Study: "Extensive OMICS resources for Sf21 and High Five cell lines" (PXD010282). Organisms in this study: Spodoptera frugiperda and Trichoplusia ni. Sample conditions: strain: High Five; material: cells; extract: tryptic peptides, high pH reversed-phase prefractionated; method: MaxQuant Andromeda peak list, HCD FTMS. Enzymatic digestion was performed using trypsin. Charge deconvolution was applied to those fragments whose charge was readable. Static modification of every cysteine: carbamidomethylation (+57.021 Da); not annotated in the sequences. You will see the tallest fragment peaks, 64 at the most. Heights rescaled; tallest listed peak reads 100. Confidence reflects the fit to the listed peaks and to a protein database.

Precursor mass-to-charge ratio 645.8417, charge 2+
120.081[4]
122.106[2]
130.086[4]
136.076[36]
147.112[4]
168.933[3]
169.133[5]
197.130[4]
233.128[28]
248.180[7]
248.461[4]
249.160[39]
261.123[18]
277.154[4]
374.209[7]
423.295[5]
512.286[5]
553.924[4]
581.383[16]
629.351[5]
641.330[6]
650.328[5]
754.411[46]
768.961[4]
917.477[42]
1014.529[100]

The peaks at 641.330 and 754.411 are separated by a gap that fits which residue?
It works out to 113.081, which fits leucine or isoleucine (L/I) (residue mass 113.084).

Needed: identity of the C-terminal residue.
Lysine [K].

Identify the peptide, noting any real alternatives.
LYPYLEFFAK, 99%

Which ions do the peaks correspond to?
147.112: y1
512.286: y4
641.330: y5
754.411: y6
917.477: y7
1014.529: y8
277.154: b2
374.209: b3
130.086: y1-NH3
249.160: a2
233.128: int. YP-CO
261.123: int. YP
120.081: Imm-F
136.076: Imm-Y

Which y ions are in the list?
y1, y4, y5, y6, y7 and y8.

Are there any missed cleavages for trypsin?
There are none.